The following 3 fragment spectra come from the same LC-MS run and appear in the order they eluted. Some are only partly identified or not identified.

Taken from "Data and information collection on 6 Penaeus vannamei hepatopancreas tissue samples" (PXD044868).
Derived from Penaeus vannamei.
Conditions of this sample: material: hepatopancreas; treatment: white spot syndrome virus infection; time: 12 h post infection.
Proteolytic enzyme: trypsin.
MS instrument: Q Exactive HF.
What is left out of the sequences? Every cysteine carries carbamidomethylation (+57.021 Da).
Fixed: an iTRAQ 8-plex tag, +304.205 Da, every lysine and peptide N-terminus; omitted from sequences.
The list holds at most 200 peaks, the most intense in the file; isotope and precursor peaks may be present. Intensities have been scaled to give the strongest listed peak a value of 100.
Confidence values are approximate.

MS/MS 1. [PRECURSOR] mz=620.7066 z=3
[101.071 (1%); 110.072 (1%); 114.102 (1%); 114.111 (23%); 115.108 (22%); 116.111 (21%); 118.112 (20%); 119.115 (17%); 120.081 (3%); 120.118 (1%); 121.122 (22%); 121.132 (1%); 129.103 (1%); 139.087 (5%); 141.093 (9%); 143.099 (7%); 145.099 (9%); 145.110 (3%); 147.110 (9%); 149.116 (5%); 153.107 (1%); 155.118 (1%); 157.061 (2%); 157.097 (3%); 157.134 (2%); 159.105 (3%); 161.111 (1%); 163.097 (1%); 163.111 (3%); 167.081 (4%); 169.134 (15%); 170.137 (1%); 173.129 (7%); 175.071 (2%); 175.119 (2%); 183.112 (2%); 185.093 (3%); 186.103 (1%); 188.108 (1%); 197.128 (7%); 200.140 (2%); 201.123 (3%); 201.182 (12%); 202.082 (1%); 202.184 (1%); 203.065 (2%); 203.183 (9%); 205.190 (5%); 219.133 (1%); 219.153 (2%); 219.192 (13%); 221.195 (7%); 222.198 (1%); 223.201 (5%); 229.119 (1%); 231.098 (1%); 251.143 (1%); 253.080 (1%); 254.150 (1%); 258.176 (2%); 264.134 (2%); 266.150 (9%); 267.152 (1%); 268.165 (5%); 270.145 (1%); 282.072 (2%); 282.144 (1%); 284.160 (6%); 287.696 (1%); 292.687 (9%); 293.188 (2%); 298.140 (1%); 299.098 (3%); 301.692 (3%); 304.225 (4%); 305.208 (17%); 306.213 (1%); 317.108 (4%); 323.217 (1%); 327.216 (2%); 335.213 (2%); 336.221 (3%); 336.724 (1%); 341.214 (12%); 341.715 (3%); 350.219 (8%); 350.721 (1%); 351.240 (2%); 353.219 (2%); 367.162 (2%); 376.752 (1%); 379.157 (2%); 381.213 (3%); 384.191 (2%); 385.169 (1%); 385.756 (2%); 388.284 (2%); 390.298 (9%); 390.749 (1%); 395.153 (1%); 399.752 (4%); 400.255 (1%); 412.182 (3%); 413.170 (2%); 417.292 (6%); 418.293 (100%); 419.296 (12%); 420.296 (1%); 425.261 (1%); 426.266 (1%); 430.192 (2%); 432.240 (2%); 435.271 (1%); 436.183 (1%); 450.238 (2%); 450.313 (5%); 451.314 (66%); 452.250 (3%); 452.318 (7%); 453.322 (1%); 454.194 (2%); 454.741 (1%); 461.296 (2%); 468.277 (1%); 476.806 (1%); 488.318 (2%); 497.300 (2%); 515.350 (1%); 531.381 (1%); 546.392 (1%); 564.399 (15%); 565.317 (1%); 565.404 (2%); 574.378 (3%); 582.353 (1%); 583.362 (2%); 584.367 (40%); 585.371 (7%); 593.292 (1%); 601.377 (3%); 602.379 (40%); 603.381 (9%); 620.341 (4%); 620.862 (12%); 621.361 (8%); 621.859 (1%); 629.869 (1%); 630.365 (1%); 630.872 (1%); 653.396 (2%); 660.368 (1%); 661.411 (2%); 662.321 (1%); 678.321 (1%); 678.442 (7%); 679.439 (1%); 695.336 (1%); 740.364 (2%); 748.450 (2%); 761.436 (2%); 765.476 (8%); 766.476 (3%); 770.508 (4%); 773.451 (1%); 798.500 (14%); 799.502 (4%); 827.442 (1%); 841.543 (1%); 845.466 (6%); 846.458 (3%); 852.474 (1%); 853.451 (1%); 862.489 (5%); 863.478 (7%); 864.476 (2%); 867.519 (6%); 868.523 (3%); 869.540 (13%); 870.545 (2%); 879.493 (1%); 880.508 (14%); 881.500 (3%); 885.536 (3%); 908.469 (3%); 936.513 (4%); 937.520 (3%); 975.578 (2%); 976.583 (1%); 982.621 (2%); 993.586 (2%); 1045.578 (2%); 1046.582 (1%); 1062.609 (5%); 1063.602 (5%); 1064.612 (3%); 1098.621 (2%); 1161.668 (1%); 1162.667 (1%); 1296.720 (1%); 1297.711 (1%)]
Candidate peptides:
* LPSPVSLN(-nh3)SNIK - 0.75
Assigned peaks: [(418.293, "b1+"), (451.314, "y1+"), (602.379, "b3+"), (584.367, "b3-H2O+"), (114.111, "reporter ion"), (121.122, "reporter ion"), (115.108, "reporter ion"), (116.111, "reporter ion"), (118.112, "reporter ion"), (119.115, "reporter ion"), (169.134, "internal PV-CO"), (564.399, "y2+"), (798.500, "b5+"), (419.296, "b1+ M+1"), (390.298, "a1+"), (266.150, "internal SPV-H2O"), (603.381, "b3+ M+1"), (765.476, "y4+"), (585.371, "b3-H2O+ M+1"), (678.442, "y3+"), (197.128, "internal PV"), (452.318, "y1+ M+1"), (173.129, "internal SL-CO"), (867.519, "b6-H2O+"), (845.466, "y5-NH3+"), (284.160, "internal SPV"), (1062.609, "y7+"), (862.489, "y5+"), (167.081, "internal PS-H2O"), (799.502, "b5+ M+1"), (770.508, "a5+"), (381.213, "internal PSPV"), (299.098, "internal N(-nh3)SN"), (574.378, "a3+"), (157.097, "internal PS-CO"), (868.523, "b6-H2O+ M+1"), (185.093, "internal PS"), (885.536, "b6+"), (201.123, "internal SL"), (766.476, "y4+ M+1"), (412.182, "internal LN(-nh3)SN"), (1045.578, "y7-NH3+"), (748.450, "y4-NH3+"), (264.134, "internal PSP-H2O"), (975.578, "y6+"), (565.404, "y2+ M+1"), (661.411, "y3-NH3+"), (183.112, "internal SL-H2O"), (515.350, "b2+"), (202.082, "internal SN"), (298.140, "internal SLN(-nh3)"), (282.144, "internal PSP"), (267.152, "internal SPV-H2O M+1"), (976.583, "y6+ M+1"), (114.102, "reporter ion"), (420.296, "b1+ M+2"), (630.365, "y9++ M+1"), (1296.720, "b10+"), (1046.582, "y7-NH3+ M+1"), (170.137, "internal PV-CO M+1"), (546.392, "y2-H2O+"), (120.118, "reporter ion"), (385.169, "internal SLN(-nh3)S"), (629.869, "y9++"), (630.872, "y9++ M+2"), (453.322, "y1+ M+2"), (1161.668, "y8+"), (1162.667, "y8+ M+1")]

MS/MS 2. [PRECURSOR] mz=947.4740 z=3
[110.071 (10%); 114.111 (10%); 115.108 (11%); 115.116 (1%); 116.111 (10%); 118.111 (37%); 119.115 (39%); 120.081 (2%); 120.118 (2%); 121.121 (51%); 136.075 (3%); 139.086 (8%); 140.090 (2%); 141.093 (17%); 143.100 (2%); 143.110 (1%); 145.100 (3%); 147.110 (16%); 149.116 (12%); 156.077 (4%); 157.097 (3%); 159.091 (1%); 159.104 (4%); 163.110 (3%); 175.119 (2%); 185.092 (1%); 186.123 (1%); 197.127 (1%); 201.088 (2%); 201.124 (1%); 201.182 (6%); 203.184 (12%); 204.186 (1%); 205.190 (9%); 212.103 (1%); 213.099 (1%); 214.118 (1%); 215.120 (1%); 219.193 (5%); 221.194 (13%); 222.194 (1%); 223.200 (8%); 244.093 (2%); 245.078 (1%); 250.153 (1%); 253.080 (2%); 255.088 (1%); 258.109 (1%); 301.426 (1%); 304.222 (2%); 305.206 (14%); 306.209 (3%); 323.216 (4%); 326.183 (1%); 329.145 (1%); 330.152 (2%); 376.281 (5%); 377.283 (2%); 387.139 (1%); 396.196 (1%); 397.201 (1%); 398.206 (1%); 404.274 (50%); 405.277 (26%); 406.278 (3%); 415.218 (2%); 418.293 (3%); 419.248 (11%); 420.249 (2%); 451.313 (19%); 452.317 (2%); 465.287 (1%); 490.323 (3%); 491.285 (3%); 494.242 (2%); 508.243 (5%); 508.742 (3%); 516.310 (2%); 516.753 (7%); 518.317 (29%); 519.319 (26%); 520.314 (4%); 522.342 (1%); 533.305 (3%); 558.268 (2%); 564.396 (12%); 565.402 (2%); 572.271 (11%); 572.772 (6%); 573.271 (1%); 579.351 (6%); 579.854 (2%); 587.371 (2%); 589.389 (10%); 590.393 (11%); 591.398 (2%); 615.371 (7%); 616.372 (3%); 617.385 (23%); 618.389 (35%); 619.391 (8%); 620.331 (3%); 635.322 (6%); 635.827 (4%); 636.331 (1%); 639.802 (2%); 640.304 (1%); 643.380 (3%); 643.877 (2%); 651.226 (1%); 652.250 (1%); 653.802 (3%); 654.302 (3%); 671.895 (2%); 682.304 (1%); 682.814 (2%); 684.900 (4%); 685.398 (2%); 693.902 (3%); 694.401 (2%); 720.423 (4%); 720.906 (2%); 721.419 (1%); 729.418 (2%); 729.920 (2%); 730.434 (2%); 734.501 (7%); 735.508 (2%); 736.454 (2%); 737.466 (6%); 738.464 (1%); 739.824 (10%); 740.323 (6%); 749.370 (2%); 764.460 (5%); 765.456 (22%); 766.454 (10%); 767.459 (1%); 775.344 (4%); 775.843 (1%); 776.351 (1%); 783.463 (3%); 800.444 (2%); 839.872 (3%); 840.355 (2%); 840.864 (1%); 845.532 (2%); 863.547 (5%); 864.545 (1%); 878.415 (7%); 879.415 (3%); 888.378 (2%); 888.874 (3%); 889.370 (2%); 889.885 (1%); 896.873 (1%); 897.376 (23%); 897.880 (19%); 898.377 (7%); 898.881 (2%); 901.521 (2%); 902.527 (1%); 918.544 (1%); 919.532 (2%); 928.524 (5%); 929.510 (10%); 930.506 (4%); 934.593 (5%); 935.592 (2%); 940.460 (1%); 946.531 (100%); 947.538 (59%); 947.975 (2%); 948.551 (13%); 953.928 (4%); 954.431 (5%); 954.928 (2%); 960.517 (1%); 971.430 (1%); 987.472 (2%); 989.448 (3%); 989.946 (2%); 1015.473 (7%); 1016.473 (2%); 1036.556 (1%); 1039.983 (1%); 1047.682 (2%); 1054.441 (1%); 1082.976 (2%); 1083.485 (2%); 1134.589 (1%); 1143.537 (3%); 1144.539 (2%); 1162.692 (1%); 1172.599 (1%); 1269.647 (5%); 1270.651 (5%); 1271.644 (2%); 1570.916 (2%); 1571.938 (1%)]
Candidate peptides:
* WEEEHQYGN(deam)AEDIAEGIIK - 0.90
Theoretical neutral mass: 2839.4126 Da
Precursor error: -4.4 ppm
Matched intensity: 33%
Cleavages seen: 17 of 18
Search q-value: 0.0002
Assigned peaks: [(121.121, "reporter ion"), (119.115, "reporter ion"), (118.111, "reporter ion"), (897.376, "b12++"), (897.880, "b12++ M+1"), (451.313, "y1+"), (564.396, "y2+"), (115.108, "reporter ion"), (572.271, "b6++"), (116.111, "reporter ion"), (110.071, "imm H"), (739.824, "b9++"), (114.111, "reporter ion"), (878.415, "b4+"), (734.501, "y4+"), (898.377, "b12++ M+2"), (1015.473, "b5+"), (572.772, "b6++ M+1"), (740.323, "b9++ M+1"), (934.593, "y6+"), (863.547, "y5+"), (508.243, "b5++"), (954.431, "b13++ M+1"), (775.344, "b10++"), (953.928, "b13++"), (653.802, "b7++"), (879.415, "b4+ M+1"), (654.302, "b7++ M+1"), (136.075, "imm Y"), (839.872, "b11++"), (508.742, "b5++ M+1"), (888.874, "b12-NH3++"), (989.448, "b14++"), (491.285, "b1+"), (1143.537, "b6+"), (620.331, "b2+"), (735.508, "y4+ M+1"), (749.370, "b3+"), (1016.473, "b5+ M+1"), (989.946, "b14++ M+1"), (120.118, "reporter ion"), (898.881, "b12++ M+3"), (888.378, "b12-H2O++"), (1144.539, "b6+ M+1"), (565.402, "y2+ M+1"), (452.317, "y1+ M+1"), (935.592, "y6+ M+1"), (1047.682, "y7+"), (954.928, "b13++ M+2"), (889.370, "b12-NH3++ M+1"), (244.093, "internal GN(deam)A"), (845.532, "y5-H2O+"), (1162.692, "y8+"), (864.545, "y5+ M+1"), (775.843, "b10++ M+1"), (258.109, "internal AEG"), (115.116, "reporter ion"), (776.351, "b10++ M+2"), (682.304, "b8++"), (159.091, "imm W"), (573.271, "b6++ M+2")]

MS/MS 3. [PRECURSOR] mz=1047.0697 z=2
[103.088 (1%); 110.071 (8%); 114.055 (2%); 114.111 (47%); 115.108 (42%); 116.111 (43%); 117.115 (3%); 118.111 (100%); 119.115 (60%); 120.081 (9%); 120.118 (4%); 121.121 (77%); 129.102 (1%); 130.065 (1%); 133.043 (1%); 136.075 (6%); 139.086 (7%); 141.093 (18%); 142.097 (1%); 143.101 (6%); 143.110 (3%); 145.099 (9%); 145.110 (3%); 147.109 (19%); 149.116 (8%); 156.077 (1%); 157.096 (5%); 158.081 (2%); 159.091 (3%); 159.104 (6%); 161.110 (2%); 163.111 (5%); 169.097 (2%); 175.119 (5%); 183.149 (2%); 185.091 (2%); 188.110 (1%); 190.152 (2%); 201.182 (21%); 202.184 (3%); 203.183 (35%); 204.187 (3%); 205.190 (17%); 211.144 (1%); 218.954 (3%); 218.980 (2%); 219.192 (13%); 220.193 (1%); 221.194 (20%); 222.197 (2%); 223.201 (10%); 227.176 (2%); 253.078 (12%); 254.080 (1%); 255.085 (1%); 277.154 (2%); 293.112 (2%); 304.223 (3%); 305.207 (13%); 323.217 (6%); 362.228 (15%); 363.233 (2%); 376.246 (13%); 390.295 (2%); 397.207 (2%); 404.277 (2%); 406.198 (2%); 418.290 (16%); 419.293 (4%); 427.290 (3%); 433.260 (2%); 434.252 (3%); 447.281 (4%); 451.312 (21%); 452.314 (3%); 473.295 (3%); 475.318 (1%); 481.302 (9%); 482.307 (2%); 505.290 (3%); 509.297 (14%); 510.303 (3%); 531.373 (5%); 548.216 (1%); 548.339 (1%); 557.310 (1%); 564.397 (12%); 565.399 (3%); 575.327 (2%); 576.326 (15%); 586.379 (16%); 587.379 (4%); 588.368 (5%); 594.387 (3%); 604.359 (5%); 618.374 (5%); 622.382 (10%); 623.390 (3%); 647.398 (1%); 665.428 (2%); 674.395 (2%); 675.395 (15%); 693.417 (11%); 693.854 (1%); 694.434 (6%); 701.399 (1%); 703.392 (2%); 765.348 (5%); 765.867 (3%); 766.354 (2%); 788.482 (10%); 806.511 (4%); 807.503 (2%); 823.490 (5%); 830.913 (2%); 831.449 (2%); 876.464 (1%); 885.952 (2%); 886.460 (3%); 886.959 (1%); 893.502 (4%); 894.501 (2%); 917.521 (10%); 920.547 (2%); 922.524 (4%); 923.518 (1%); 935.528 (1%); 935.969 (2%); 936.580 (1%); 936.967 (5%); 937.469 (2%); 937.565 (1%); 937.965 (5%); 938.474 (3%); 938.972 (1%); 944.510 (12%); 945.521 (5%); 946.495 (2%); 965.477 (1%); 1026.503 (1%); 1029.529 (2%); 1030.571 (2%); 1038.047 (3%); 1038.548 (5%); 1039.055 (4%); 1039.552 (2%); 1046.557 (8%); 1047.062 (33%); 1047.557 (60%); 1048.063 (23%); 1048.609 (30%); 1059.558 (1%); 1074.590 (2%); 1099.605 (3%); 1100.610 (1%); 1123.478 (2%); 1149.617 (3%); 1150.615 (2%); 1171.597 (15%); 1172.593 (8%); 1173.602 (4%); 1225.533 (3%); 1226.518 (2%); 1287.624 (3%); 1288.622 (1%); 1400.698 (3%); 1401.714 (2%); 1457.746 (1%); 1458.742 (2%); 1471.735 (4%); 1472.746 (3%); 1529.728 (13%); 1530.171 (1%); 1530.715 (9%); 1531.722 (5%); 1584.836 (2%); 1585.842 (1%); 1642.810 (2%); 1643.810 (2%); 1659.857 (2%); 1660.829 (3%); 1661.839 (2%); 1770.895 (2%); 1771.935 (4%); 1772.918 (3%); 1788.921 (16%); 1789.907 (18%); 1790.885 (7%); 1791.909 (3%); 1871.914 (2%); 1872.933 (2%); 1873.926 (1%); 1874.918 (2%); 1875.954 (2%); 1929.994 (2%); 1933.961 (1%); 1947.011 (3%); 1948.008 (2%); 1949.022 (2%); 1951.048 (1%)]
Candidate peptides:
* GFLAINNDGWDLK + a sodium ion in place of a proton (+21.982 Da) (site open) - 0.90
Assigned peaks: [(118.111, "reporter ion"), (121.121, "reporter ion"), (119.115, "reporter ion"), (1047.557, "prec++ M+1"), (114.111, "reporter ion"), (116.111, "reporter ion"), (115.108, "reporter ion"), (1047.062, "prec++"), (1048.063, "prec++ M+2"), (451.312, "y1+"), (362.228, "b1+"), (509.297, "b2+"), (1529.728, "b11+"), (564.397, "y2+"), (944.510, "y5+"), (693.417, "b4+"), (622.382, "b3+"), (788.482, "b5-H2O+"), (481.302, "a2+"), (1038.548, "prec-NH3++"), (945.521, "y5+ M+1"), (120.118, "reporter ion"), (806.511, "b5+"), (1039.055, "prec-NH3++ M+1"), (1471.735, "y10+"), (594.387, "a3+"), (452.314, "y1+ M+1"), (159.091, "imm W"), (1400.698, "y9+"), (1287.624, "y8+"), (1472.746, "y10+ M+1"), (565.399, "y2+ M+1"), (1038.047, "prec-H2O++"), (623.390, "b3+ M+1"), (1149.617, "b8+"), (117.115, "reporter ion"), (510.303, "b2+ M+1"), (1584.836, "y11+"), (1039.552, "prec-NH3++ M+2"), (1642.810, "b12+"), (363.233, "b1+ M+1"), (1643.810, "b12+ M+1"), (920.547, "b6+"), (482.307, "a2+ M+1"), (1150.615, "b8+ M+1"), (665.428, "a4+"), (1585.842, "y11+ M+1"), (701.399, "y3+"), (1288.622, "y8+ M+1")]